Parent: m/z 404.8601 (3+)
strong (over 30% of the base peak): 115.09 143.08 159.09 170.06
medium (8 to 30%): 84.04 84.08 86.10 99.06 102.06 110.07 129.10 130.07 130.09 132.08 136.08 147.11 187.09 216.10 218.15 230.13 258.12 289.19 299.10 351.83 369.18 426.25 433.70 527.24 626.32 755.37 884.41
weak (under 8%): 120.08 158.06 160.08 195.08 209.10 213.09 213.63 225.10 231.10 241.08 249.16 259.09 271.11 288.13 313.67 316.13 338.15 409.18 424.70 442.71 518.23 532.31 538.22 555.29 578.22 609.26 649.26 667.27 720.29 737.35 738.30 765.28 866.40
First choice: AAWEEAEHAAK
Reliability: almost certain
Modified residues: none | Matched intensity: 71% | Bond coverage: 9 of 10 | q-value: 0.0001 | Protein match: Reverse rubrerythrin-1 (rbr3A, C7GAM0) | Protein positions: 97-107 | Species: Roseburia intestinalis | Precursor neutral mass: 1211.558 Da | Residues the ladder does not order: none
Peak assignments: Imm-E-H2O = 84.04; Imm-K-NH3 = 84.08; Imm-E = 102.06; Imm-H = 110.07; a2 = 115.09; y1-H2O = 129.10; y1-NH3 = 130.09; b2 = 143.08; y1 = 147.11; Imm-W = 159.09; internal HA = 209.10; y4²⁺ = 213.63; y2 = 218.15; internal AW-CO = 230.13; internal EE-CO = 231.10; internal EE-H2O = 241.08; internal AW = 258.12; internal EE = 259.09; internal WE-CO = 288.13; y3 = 289.19; y6²⁺ = 313.67; internal WE = 316.13; internal AEH = 338.15; y7-H2O²⁺ = 369.18; internal AEHA = 409.18; y4 = 426.25; y8-H2O²⁺ = 433.70; y8²⁺ = 442.71; y9-NH3²⁺ = 527.24; y5 = 555.29; y6 = 626.32; y7-H2O = 737.35; y7 = 755.37; y8-H2O = 866.40; y8 = 884.41

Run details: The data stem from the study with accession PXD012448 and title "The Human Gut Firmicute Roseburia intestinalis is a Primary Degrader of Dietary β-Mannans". Species of origin: Roseburia intestinalis L1-82. Sample details: strain: L1-82; genome: PRJNA30005; medium: YCFA with 0.5% glucose; time: mid-exponential phase. Enzymatic digestion was performed using trypsin. Note that the data were acquired on Q Exactive with HCD fragmentation.